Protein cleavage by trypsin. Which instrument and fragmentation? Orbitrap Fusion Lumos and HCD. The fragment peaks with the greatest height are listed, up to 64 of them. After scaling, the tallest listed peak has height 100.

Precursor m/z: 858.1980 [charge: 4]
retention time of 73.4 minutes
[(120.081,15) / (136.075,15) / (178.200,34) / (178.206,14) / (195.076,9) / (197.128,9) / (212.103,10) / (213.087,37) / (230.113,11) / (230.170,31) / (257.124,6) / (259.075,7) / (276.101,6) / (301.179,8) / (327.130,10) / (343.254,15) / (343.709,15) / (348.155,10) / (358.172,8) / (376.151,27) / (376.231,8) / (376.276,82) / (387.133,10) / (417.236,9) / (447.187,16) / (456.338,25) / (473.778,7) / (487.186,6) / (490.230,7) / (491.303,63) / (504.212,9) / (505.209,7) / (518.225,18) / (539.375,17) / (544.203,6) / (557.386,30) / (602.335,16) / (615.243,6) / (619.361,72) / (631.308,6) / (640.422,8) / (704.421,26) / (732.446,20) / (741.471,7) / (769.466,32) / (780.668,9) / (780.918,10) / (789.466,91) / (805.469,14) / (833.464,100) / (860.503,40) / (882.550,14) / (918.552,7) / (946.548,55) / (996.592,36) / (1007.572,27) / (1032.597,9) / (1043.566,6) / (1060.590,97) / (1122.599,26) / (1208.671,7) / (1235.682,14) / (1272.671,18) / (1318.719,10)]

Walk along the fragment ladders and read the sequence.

Since the precursor at m/z 858.1980 has charge 4+, its neutral mass is 3428.763 Da.

y ladder from the C-terminus, baseline water + proton = 19.018:
y1 376.276: +357.258 = K(+229.16)
y2 491.303: +115.027 = D
y3 619.361: +128.058 = Q
y4 732.446: +113.085 = L/I
y5 789.466: +57.020 = G
y6 860.503: +71.037 = A
y7 1007.572: +147.069 = F
y8 1122.599: +115.027 = D
y9 1235.682: +113.083 = L/I
From the last y ion to the whole peptide (MH+): 2194.09 = a gap, not read here

The b series goes from the N-terminus, and its starting value is a proton (1.007):
b1 343.254: +342.247 = L/I with the terminal +229.16
b2 456.338: +113.084 = L/I
b3 557.386: +101.048 = T
b4 704.421: +147.035 = M(+15.99)
b5 833.464: +129.043 = E
b6 946.548: +113.084 = L/I
b7 1060.590: +114.042 = N
b9 1272.671: +212.081 = maybe D + P; order not shown

Joining the ladders at b 1272.671 and y 1235.682: 922.42 = a gap, not read here

Combined: (+229.16)-LLTM(+15.99)ELN[212.081][922.42]LDFAGLQDK(+229.16). These steps give only the mass of each gap. L is written for L/I.

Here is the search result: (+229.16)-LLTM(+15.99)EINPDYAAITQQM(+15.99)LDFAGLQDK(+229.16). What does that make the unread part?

Gap 212.081 -> PD (212.080)
Gap 922.42 -> YAAITQQM(+15.99) (922.422)
The peptide's calculated mass is 3428.761 Da.

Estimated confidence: confident
Matched peaks: {"120.081": "imm(F)", "136.075": "imm(Y)", "212.103": "int(NP)", "213.087": "int(PD)", "230.113": "int(TQ)", "230.170": "intact tag", "257.124": "int(QQ)", "276.101": "int(QM(+15.99))", "301.179": "y3-H2O++", "327.130": "int(NPD)", "343.254": "b1", "358.172": "int(TQQ)", "376.151": "int(PDY)", "376.276": "y1", "447.187": "int(PDYA)", "456.338": "b2", "491.303": "y2", "504.212": "int(M(+15.99)EIN)", "505.209": "int(TQQM(+15.99))", "518.225": "int(PDYAA)", "539.375": "b3-H2O", "557.386": "b3", "602.335": "y3-NH3", "619.361": "y3", "631.308": "int(PDYAAI)", "640.422": "b4-CH4SO", "704.421": "b4", "732.446": "y4", "769.466": "b5-CH4SO", "789.466": "y5", "805.469": "a5", "833.464": "b5", "860.503": "y6", "882.550": "b6-CH4SO", "918.552": "a6", "946.548": "b6", "996.592": "b7-CH4SO", "1007.572": "y7", "1032.597": "a7", "1043.566": "b7-NH3", "1060.590": "b7", "1122.599": "y8", "1208.671": "b9-CH4SO", "1235.682": "y9", "1272.671": "b9", "1318.719": "y10-CH4SO"}